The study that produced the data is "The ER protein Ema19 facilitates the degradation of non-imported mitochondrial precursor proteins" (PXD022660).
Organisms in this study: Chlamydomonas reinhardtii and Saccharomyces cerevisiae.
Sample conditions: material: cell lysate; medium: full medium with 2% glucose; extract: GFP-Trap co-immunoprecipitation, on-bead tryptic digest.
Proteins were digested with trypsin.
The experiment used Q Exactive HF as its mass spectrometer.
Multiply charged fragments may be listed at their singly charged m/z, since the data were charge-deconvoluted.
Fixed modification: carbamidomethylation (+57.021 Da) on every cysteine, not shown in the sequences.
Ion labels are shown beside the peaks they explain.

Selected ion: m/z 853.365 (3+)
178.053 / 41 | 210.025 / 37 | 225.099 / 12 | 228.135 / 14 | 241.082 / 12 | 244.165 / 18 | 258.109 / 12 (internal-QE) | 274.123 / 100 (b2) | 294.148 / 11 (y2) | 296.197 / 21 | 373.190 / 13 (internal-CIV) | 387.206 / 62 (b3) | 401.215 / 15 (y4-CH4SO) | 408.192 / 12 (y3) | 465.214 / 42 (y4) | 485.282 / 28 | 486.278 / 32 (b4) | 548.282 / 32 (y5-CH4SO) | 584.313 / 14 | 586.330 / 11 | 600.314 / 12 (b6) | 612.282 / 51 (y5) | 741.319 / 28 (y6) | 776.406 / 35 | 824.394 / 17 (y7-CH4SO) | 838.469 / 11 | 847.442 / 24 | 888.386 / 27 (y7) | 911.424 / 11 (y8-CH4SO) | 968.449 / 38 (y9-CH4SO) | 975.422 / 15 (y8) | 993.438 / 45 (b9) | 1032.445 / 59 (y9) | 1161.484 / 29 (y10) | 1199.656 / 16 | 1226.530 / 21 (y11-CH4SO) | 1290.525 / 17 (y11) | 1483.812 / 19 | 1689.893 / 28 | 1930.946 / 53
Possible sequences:
1. ICIVGGYDDFQEEGSFEFGNM(+15.99)K (0.99)
Chemical formula: C112H160N26O39S2 | Explained intensity: 64% | Bonds covered: 15 of 21 | Taxon: Saccharomyces cerevisiae | Observed mass: 2557.073 Da | Order not shown by the fragments: I1-C2, Y7-D9, F10-Q11, M21-K22